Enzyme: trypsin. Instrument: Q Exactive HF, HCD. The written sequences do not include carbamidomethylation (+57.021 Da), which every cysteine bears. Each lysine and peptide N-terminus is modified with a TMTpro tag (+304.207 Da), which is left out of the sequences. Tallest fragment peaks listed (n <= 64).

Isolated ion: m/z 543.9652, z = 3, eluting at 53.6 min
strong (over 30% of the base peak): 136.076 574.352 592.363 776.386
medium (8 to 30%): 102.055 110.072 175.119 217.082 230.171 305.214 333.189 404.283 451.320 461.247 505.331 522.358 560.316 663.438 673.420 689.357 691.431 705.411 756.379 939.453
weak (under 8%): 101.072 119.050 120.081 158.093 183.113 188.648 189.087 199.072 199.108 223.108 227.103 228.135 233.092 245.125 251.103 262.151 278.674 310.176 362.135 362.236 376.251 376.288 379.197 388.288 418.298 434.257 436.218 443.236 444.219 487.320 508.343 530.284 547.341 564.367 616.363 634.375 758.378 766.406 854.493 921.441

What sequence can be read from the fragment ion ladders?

Neutral mass 1628.874 Da (precursor m/z 543.9652, 3+).

y series (read from the C-terminus; start 19.018, water plus a proton):
y1 175.119: +156.101 = R
y2 262.151: +87.032 = S
y3 333.189: +71.038 = A
y4 461.247: +128.058 = Q
y5 560.316: +99.069 = V
y6 689.357: +129.041 = E
y7 776.386: +87.029 = S
y8 939.453: +163.067 = Y
From the final y ion to the full peptide (MH+): 690.43 = residues not identified by this step

b ladder, starting at 1.007 for a proton, read from the N-terminus:
b1 404.283: +403.276 = V with the terminal +304.21
b2 505.331: +101.048 = T
b3 592.363: +87.032 = S
b4 691.431: +99.068 = V
b5 854.493: +163.062 = Y

Result: VTSVYSEVQASR, 1628.869 Da (calculated).

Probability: 0.99
What each peak is: 136.076 = immonium Y; 592.363 = b3; 776.386 = y7; 574.352 = b3-H2O; 691.431 = b4; 560.316 = y5; 404.283 = b1; 461.247 = y4; 175.119 = y1; 939.453 = y8; 505.331 = b2; 305.214 = whole tag; 689.357 = y6; 333.189 = y3; 673.420 = b4-H2O; 217.082 = int. SE; 663.438 = a4; 102.055 = immonium E; 487.320 = b2-H2O; 444.219 = y4-NH3; 376.288 = a1; 262.151 = y2; 158.093 = y1-NH3; 228.135 = int. VQ; 564.367 = a3; 233.092 = int. YS-H2O; 189.087 = int. TS; 223.108 = int. YS-CO; 101.072 = immonium Q; 245.125 = y2-NH3; 443.236 = y4-H2O; 251.103 = int. YS; 199.072 = int. SE-H2O; 758.378 = y7-H2O; 921.441 = y8-H2O; 854.493 = b5